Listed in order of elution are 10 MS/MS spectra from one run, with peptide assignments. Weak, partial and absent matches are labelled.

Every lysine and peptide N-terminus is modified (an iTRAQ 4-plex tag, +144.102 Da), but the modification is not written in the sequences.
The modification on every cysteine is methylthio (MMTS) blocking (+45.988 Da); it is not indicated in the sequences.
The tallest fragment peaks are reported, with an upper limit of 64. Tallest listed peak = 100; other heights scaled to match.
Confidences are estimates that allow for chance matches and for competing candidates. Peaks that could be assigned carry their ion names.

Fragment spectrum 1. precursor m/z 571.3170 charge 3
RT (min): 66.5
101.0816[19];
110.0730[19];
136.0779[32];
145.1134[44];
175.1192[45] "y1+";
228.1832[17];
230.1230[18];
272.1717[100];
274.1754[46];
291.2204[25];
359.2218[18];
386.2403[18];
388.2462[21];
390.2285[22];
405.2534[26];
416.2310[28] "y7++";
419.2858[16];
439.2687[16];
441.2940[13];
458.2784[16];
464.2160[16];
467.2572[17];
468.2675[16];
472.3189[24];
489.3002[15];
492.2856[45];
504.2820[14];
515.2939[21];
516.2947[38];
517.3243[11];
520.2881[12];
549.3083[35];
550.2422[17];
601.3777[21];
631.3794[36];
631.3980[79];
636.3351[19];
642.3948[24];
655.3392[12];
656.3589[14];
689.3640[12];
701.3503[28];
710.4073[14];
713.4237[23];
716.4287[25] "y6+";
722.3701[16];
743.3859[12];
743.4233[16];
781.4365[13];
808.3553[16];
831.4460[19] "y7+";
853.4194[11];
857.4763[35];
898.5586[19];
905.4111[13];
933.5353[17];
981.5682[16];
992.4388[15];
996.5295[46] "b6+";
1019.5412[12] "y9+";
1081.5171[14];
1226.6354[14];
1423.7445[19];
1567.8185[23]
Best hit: EFKSTDTVIEVR
P(correct): 90%
Formula: C70[13C]6H126N18[15N]2O24; Precursor mass error: -6.1 ppm; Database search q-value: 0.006; Order not shown by the fragments: E1-K3, S4-T5, T7-V11

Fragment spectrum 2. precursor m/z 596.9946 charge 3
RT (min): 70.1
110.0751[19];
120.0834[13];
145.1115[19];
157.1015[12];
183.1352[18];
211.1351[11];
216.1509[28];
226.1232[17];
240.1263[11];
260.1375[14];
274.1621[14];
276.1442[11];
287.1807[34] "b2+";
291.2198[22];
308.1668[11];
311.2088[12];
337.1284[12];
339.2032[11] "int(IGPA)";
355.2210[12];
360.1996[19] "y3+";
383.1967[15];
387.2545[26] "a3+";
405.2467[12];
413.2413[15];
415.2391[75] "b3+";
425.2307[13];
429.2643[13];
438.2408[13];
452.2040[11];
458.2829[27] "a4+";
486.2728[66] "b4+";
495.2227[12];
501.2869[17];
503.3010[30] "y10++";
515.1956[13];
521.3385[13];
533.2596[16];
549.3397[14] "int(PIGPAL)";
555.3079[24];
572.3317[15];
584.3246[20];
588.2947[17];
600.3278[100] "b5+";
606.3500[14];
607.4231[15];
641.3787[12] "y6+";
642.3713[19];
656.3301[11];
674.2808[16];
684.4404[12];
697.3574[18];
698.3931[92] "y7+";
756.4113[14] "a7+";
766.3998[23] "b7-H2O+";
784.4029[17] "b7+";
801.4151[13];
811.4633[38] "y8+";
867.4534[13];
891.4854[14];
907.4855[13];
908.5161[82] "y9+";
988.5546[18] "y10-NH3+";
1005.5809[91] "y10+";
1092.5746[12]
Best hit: AAQANPSPPIGPALGQR
P(correct): 99%
Formula: C75[13C]3H129N24[15N]O23; Precursor mass error: -8.1 ppm; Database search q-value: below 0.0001; Source protein: Large ribosomal subunit protein uL11 (rplK, B5ELW8); Order not shown by the fragments: A1-A2, P6-S7, P12-L14, G15-R17

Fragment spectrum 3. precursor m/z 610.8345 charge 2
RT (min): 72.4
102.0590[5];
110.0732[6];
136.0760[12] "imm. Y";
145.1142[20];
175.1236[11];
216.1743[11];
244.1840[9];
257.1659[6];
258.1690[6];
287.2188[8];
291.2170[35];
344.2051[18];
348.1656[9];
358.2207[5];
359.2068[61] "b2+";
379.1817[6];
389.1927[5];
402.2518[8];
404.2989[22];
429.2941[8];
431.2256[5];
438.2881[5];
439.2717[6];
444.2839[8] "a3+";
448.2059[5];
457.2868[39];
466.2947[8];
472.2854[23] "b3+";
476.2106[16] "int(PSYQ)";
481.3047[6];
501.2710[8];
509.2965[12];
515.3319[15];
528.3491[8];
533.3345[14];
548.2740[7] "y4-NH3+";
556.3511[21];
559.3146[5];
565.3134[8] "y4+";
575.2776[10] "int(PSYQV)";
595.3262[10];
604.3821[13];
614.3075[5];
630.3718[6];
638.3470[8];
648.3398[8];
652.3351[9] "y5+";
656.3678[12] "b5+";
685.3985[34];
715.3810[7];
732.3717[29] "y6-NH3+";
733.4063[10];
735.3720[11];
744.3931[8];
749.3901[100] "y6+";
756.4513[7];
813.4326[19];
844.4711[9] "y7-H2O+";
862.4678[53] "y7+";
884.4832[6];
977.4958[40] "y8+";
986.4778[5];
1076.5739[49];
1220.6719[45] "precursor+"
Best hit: VDIPSYQVR
P(correct): 99%
Formula: C52[13C]3H89N14[15N]O16; Precursor mass error: -11.3 ppm; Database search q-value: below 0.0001; Source protein: Small ribosomal subunit protein uS4 (rpsD, B5EM98); Order not shown by the fragments: Y6-R9

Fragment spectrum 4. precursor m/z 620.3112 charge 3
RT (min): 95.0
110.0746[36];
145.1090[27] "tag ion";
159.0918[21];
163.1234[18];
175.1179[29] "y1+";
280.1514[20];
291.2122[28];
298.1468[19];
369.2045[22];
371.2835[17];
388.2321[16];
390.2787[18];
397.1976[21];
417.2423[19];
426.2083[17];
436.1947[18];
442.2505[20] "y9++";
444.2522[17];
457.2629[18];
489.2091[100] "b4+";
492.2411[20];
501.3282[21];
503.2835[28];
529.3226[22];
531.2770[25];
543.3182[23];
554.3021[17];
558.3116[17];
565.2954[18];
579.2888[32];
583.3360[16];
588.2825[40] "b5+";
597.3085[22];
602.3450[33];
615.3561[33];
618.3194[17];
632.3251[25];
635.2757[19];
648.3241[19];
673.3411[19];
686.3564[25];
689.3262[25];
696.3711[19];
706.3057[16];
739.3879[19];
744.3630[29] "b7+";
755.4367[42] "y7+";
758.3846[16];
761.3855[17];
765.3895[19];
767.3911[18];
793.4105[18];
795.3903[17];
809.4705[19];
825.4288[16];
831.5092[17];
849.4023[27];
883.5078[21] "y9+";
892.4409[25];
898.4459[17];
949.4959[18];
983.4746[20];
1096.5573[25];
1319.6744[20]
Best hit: DGGDVVGMTGAPEAVLAR
P(correct): 90%
Formula: C75[13C]3H131N22[15N]O27S; Precursor mass error: -13.9 ppm; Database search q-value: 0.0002; Order not shown by the fragments: D1-D4, V6-G7, M8-T9, G10-A11, P12-A17

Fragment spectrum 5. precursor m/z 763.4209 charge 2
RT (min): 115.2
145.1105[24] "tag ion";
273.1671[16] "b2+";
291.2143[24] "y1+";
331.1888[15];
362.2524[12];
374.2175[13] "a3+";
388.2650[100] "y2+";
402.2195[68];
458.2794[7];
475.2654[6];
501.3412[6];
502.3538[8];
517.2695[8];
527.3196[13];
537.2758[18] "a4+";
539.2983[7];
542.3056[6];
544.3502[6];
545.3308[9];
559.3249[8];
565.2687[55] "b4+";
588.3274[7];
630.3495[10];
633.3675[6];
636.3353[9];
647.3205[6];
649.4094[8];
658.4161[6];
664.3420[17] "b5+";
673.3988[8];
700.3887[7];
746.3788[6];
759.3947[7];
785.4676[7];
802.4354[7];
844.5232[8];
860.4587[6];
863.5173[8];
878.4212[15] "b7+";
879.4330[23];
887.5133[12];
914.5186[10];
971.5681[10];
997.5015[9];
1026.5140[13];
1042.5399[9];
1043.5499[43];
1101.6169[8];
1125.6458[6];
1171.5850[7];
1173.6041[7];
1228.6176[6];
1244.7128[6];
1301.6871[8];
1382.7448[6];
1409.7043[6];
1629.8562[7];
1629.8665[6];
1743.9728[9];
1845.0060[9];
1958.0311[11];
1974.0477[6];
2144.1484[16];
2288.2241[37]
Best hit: GAEYVVDFLPK
P(correct): 99%
Formula: C67[13C]6H112N14[15N]2O19; Precursor mass error: -10.4 ppm; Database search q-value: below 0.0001; Order not shown by the fragments: G1-A2, E3-Y4, V6-D7, F8-L9

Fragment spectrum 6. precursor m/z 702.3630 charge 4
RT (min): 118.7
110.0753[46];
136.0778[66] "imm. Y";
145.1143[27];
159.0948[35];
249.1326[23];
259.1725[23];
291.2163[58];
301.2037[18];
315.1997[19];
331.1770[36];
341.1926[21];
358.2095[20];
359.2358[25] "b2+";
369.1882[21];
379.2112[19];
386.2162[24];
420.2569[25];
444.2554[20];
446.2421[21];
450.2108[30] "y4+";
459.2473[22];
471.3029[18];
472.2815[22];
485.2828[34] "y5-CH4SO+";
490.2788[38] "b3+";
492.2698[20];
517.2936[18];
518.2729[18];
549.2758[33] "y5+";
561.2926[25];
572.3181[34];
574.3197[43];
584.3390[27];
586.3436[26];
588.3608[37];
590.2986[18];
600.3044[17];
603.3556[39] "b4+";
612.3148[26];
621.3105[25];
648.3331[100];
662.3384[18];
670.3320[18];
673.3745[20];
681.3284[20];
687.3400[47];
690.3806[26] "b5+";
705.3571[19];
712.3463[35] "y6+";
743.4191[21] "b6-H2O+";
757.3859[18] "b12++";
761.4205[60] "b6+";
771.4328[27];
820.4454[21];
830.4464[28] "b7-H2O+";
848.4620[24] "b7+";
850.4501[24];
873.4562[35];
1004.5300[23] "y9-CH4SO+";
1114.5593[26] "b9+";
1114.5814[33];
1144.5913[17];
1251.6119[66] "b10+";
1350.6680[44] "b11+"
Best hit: ITMLSASHEHVYQPGWLYVAM(+15.99)GR
P(correct): 90%
Formula: C124[13C]3H192N33[15N]O34S2; Precursor mass error: +13.4 ppm; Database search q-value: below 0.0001; Source protein: NAD(P)/FAD-dependent oxidoreductase (DN052_09350, A0A2W1K2S0); Order not shown by the fragments: I1-T2, H8-E9, Q13-L17, A20-R23

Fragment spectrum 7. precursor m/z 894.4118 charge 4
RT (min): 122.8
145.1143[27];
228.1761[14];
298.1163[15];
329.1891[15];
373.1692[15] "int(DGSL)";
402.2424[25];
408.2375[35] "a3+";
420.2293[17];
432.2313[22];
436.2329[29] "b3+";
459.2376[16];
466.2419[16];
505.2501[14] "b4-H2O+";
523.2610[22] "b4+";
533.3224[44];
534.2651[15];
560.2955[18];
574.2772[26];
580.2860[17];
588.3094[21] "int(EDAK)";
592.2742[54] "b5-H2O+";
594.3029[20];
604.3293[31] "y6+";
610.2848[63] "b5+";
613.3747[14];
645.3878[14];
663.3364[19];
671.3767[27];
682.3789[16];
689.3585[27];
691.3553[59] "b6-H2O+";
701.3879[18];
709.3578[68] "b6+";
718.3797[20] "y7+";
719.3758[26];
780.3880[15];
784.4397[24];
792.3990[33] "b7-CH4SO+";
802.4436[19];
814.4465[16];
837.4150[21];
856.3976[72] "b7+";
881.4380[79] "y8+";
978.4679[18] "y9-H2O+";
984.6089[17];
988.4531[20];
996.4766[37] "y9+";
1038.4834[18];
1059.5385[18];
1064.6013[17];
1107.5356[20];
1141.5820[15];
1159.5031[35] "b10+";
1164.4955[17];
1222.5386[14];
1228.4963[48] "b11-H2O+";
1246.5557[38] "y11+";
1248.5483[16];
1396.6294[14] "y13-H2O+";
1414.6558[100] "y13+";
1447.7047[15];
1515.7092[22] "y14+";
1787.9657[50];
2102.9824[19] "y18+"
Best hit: SGFSSVM(+15.99)MDGSLLEDAKTPASYDYNATVTGR
P(correct): 85%
Formula: C147[13C]6H240N38[15N]2O54S2; Precursor mass error: -18.6 ppm; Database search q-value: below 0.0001; Source protein: Fructose-1,6-bisphosphate aldolase (DN052_12450, A0A2W1K0W2); Order not shown by the fragments: S1-F3, M8-G10, S11-L13, E14-K17, P19-A20, S21-Y22, A26-R31

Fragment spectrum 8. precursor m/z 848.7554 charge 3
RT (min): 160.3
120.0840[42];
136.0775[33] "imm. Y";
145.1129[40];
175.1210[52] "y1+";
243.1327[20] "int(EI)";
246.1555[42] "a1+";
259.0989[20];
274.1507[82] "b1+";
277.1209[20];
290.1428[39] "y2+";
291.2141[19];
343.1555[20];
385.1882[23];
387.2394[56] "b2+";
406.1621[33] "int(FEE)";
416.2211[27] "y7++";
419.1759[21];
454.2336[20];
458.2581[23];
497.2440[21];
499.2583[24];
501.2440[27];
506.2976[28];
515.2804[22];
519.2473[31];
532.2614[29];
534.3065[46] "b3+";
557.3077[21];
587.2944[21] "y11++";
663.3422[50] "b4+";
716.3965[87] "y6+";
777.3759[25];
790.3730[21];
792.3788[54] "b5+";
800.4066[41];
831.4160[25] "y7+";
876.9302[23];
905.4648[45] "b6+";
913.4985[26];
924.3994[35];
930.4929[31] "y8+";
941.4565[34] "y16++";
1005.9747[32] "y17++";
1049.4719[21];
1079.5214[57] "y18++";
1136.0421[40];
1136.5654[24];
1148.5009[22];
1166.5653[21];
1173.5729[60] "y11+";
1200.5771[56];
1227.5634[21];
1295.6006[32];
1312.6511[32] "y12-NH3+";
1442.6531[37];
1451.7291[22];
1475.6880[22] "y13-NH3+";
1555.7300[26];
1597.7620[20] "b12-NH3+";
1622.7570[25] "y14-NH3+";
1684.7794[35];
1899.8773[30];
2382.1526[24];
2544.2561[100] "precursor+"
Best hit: EIFEEIFYRGGEVDAIIEDR
P(correct): 99%
Formula: C112[13C]3H174N27[15N]O37; Precursor mass error: -8.7 ppm; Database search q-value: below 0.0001; Source protein: Aspartyl/glutamyl-tRNA(Asn/Gln) amidotransferase subunit B (gatB, A0A2W1KDT3); Order not shown by the fragments: F7-R9, G10-E12, A15-E18

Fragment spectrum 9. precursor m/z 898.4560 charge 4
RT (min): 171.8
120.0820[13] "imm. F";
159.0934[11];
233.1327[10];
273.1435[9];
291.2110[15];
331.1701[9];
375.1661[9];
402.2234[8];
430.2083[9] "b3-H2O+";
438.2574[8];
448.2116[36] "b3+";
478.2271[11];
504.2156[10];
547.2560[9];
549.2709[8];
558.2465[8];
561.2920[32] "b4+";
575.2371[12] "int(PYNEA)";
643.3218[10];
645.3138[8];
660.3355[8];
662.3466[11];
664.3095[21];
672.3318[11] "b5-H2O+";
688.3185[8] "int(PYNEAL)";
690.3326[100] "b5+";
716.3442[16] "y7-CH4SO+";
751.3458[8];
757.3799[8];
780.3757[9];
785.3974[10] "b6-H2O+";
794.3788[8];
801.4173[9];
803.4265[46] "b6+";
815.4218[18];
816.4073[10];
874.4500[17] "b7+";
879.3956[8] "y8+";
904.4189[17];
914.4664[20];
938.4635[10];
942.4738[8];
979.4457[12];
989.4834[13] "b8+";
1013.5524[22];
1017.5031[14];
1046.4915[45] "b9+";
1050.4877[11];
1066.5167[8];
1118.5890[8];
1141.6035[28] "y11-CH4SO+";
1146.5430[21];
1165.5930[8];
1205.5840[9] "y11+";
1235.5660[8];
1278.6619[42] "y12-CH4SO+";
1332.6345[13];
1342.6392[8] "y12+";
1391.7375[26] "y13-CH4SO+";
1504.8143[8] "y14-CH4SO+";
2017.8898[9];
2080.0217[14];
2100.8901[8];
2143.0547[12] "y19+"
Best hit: SSEIEIADGVFGVPYNEALLHQVVVAQMAGM(+15.99)R
P(correct): 45%
Alternatives: SSEIEIADGVFGVPYNEALLHQVVVAQM(+15.99)AGMR (prob. 45%)
Source protein: Large ribosomal subunit protein uL4 (rplD, B5ELY0)

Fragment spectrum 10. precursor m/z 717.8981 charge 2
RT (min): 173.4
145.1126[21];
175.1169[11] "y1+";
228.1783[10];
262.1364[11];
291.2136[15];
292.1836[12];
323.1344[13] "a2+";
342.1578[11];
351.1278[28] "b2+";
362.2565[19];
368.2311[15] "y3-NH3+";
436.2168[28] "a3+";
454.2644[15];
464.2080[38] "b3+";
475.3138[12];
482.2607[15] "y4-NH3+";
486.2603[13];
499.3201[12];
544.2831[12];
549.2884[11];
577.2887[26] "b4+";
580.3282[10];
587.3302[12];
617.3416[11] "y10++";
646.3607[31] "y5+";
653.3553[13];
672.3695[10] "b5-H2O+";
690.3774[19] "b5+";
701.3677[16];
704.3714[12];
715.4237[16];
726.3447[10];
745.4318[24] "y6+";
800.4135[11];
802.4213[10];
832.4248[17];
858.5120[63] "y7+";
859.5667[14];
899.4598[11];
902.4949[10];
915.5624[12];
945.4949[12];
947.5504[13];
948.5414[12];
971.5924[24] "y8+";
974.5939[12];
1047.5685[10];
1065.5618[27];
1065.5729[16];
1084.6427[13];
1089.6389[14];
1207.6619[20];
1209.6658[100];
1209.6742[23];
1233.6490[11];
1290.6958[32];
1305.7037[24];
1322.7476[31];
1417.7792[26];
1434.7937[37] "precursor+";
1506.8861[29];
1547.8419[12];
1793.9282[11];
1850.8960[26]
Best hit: GCLILVFNPLR
P(correct): 99%
Formula: C63[13C]3H111N16[15N]O14S2; Precursor mass error: -13.4 ppm; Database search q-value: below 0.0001; Source protein: CbbBc protein (DN052_07920, A0A2W1K411); Order not shown by the fragments: F7-L10

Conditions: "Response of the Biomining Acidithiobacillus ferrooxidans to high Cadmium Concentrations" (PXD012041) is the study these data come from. The sample was prepared from Acidithiobacillus ferrooxidans ATCC 53993. Sample details: strain: ATCC 53993; material: cells; itraq mix: control (114), adapted to 100 mM CdSO4 (115), 60 min shock in 75 mM CdSO4 (116). Digestion: trypsin. MS instrument: TripleTOF 5600.